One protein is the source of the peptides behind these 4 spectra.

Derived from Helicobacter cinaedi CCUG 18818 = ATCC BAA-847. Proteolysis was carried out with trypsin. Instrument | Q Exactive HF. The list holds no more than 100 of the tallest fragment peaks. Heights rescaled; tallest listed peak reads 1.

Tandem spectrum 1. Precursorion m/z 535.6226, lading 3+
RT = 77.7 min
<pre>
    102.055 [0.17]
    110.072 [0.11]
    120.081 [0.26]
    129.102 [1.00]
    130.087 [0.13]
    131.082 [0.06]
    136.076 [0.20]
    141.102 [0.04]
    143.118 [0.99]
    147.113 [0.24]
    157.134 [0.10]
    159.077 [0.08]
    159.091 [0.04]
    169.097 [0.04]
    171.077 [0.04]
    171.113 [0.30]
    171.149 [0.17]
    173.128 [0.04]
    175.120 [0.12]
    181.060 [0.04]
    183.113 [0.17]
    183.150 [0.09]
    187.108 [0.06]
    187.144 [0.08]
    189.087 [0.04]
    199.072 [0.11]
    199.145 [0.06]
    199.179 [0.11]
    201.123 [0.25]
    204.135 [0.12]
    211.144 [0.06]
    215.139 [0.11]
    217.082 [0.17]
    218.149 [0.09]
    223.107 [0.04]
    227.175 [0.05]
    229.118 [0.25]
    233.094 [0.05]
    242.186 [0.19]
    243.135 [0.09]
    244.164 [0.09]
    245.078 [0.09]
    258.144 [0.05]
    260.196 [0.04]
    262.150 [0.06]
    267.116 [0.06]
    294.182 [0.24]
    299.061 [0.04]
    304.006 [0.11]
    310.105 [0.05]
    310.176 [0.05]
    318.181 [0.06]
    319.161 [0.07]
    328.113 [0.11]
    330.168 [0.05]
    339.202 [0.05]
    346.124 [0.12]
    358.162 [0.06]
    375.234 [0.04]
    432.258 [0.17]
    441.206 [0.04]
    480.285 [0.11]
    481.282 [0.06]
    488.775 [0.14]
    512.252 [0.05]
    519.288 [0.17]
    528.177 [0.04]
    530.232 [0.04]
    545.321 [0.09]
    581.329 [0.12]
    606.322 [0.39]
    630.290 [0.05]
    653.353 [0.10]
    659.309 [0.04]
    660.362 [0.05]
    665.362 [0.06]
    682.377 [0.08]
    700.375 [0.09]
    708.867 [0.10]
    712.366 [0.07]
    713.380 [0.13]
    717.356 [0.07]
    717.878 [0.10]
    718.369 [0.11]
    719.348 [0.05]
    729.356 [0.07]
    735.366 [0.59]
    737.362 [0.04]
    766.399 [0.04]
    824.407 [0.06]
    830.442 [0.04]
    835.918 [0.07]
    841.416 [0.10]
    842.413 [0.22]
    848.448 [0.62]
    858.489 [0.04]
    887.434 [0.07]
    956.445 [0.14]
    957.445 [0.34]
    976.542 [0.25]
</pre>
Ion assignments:
- 175.120: y1+
- 262.150: y2+
- 375.234: y3+
- 432.258: y4+
- 519.288: y5+
- 606.322: y6+
- 735.366: y7+
- 848.448: y8+
- 976.542: y9+
- 488.775: y9++
- 545.321: y10++
- 653.353: y12++
- 717.878: y13++
- 171.113: b2+
- 717.356: y7-H2O+
- 830.442: y8-H2O+
- 708.867: y13-H2O++
- 143.118: a2+
- 258.144: internal SGL
- 328.113: internal ESE-H2O
- 330.168: internal LES
- 346.124: internal ESE
- 102.055: immonium E
Possible peptides: {"GLESELKIESSGLSR": "99%"}

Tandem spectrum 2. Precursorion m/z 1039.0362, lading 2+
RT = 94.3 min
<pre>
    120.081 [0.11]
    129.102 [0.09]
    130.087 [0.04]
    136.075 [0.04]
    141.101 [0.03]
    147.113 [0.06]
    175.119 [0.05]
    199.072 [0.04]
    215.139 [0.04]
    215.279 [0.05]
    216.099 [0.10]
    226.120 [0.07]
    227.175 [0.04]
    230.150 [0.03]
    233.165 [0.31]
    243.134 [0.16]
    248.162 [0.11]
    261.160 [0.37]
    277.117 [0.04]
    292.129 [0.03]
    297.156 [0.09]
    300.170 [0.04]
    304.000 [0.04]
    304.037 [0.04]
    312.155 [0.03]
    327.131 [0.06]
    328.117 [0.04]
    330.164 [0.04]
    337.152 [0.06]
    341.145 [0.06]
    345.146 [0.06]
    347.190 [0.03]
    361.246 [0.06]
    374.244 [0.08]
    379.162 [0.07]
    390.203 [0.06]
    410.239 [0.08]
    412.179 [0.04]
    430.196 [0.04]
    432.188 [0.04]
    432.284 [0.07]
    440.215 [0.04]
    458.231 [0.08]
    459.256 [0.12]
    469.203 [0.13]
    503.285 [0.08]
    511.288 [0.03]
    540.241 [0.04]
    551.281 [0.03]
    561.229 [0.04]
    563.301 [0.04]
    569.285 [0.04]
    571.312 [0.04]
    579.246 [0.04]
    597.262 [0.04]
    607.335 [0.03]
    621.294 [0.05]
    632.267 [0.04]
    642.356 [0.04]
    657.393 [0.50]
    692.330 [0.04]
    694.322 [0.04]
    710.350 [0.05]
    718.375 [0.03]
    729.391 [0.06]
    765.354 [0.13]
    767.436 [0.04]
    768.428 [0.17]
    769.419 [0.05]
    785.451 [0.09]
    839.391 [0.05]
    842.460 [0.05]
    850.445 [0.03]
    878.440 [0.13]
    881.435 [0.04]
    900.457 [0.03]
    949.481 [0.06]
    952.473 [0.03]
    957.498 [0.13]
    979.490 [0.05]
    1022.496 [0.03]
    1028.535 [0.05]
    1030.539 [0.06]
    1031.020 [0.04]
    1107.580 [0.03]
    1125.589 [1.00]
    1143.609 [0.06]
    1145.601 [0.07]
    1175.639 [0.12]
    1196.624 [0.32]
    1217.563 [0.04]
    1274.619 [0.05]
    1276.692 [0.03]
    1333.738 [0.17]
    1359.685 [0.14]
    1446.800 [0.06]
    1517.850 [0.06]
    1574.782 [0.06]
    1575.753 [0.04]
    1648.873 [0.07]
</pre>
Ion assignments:
- 147.113: y1+
- 248.162: y2+
- 361.246: y3+
- 432.284: y4+
- 657.393: y6+
- 785.451: y7+
- 957.498: y9+
- 1028.535: y10+
- 1125.589: y11+
- 563.301: y11++
- 1196.624: y12+
- 1359.685: y13+
- 1574.782: y15+
- 261.160: b2+
- 374.244: b3+
- 503.285: b4+
- 718.375: b6+
- 881.435: b7+
- 952.473: b8+
- 129.102: y1-H2O+
- 130.087: y1-NH3+
- 230.150: y2-H2O+
- 767.436: y7-H2O+
- 768.428: y7-NH3+
- 1107.580: y11-H2O+
- 1274.619: b12-H2O+
- 233.165: a2+
- 215.139: internal IT
- 216.099: internal SQ
- 226.120: internal QP
- 227.175: internal IL
- 243.134: internal LE
- 292.129: internal QY
- 297.156: internal PQA
- 312.155: internal LES-H2O
- 330.164: internal LES
- 341.145: internal DQP
- 379.162: internal SQY
- 410.239: internal PQAI
- 469.203: internal DQPQ
- 511.288: internal PQAIT
- 120.081: immonium F
- 136.075: immonium Y
Possible peptides: {"FILESQYAPAGDQPQAITK": "99%"}

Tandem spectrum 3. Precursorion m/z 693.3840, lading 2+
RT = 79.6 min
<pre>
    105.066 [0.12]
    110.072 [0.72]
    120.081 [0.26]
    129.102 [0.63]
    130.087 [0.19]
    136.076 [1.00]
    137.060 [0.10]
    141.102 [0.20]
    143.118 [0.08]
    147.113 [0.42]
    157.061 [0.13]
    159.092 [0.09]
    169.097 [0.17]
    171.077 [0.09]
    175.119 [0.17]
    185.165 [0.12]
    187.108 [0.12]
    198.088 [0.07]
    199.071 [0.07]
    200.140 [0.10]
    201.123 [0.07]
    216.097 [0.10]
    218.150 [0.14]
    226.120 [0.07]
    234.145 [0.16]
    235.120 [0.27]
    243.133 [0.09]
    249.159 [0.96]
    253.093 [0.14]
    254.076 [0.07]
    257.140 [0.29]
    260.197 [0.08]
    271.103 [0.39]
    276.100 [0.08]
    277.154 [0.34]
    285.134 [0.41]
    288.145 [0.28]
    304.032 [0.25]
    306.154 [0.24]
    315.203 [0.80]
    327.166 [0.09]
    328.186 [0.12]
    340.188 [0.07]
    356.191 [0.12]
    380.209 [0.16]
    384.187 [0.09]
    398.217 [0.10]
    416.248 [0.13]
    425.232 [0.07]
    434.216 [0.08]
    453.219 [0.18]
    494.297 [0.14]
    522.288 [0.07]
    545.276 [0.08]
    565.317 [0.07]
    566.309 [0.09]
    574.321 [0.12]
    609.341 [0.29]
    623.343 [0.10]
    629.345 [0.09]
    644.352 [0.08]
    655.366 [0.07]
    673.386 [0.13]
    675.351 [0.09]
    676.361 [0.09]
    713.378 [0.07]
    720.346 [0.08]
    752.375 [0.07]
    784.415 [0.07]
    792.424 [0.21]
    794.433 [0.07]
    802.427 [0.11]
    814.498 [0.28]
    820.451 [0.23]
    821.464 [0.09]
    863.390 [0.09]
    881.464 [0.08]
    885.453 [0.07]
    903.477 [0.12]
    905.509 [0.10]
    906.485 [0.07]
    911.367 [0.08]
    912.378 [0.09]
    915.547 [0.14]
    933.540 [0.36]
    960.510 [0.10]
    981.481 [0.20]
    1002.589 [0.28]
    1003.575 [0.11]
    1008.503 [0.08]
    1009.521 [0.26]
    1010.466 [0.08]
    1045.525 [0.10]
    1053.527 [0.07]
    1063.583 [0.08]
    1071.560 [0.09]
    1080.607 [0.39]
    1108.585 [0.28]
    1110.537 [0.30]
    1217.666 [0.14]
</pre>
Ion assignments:
- 147.113: y1+
- 218.150: y2+
- 315.203: y3+
- 416.248: y4+
- 574.321: y6+
- 673.386: y7+
- 820.451: y8+
- 933.540: y9+
- 1080.607: y10+
- 1217.666: y11+
- 609.341: y11++
- 169.097: b2+
- 306.154: b3+
- 453.219: b4+
- 566.309: b5+
- 713.378: b6+
- 1071.560: b10+
- 129.102: y1-H2O+
- 130.087: y1-NH3+
- 200.140: y2-H2O+
- 201.123: y2-NH3+
- 1063.583: y10-NH3+
- 288.145: b3-H2O+
- 794.433: b7-H2O+
- 881.464: b8-H2O+
- 141.102: a2+
- 425.232: a4+
- 398.217: internal HFL
- 110.072: immonium H
- 120.081: immonium F
Possible peptides: {"APHFLFVSATPAK": "99%"}

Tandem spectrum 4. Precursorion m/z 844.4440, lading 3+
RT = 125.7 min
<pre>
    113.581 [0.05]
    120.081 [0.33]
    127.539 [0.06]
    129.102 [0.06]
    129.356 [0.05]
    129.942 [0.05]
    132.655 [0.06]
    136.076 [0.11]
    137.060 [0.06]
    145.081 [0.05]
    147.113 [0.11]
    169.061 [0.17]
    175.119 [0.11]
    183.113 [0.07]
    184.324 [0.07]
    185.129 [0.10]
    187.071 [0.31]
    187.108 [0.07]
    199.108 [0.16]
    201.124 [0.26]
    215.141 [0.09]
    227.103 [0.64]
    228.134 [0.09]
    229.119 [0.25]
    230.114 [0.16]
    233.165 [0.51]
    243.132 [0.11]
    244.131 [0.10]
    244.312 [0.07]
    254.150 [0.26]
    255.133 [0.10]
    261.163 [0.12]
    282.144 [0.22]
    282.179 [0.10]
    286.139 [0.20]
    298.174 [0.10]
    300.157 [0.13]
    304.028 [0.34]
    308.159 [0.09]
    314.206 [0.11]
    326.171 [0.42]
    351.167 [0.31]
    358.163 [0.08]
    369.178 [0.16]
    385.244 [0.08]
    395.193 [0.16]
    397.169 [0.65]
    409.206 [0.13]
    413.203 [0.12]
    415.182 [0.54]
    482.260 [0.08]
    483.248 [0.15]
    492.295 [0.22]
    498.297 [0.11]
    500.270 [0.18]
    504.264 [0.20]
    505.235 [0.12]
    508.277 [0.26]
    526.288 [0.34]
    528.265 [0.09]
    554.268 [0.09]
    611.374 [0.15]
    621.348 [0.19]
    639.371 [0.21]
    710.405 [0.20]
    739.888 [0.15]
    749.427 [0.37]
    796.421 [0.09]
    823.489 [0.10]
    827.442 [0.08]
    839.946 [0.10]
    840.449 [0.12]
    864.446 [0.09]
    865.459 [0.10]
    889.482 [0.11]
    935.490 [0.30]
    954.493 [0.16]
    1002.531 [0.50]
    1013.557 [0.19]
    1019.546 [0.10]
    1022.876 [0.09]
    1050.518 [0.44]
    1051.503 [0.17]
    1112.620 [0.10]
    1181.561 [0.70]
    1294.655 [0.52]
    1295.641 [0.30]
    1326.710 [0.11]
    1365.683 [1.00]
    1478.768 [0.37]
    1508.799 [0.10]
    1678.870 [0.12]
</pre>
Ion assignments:
- 175.119: y1+
- 492.295: y4+
- 749.427: y6+
- 864.446: y7+
- 935.490: y8+
- 1050.518: y9+
- 1181.561: y10+
- 1294.655: y11+
- 1365.683: y12+
- 1478.768: y13+
- 739.888: y13++
- 796.421: y14++
- 1678.870: y15+
- 839.946: y15++
- 889.482: y16++
- 1002.531: y18++
- 187.071: b2+
- 300.157: b3+
- 415.182: b4+
- 528.265: b5+
- 169.061: b2-H2O+
- 282.144: b3-H2O+
- 397.169: b4-H2O+
- 500.270: a5+
- 183.113: internal SL-H2O
- 185.129: internal IA
- 187.108: internal VS
- 199.108: internal PE-CO
- 201.124: internal SL
- 227.103: internal PE
- 229.119: internal LD
- 244.131: internal DK
- 286.139: internal GLD
- 314.206: internal SLI
- 326.171: internal DLP
- 385.244: internal SLIA
- 413.203: internal PEVS
- 526.288: internal PEVSL
- 639.371: internal PEVSLI
- 120.081: immonium F
- 840.449: y15++ iso1
Possible peptides: {"EGLDLPEVSLIAIMDADKEGFLR": "99%"}

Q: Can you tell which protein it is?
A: UvrABC system protein B (uvrB, A0AAI8MHV7).

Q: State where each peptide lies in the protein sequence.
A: FILESQYAPAGDQPQAITK (4-22), APHFLFVSATPAK (388-400), EGLDLPEVSLIAIMDADKEGFLR (510-532), GLESELKIESSGLSR (594-608).

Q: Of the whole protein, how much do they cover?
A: 11% of the sequence (70 out of 658 residues).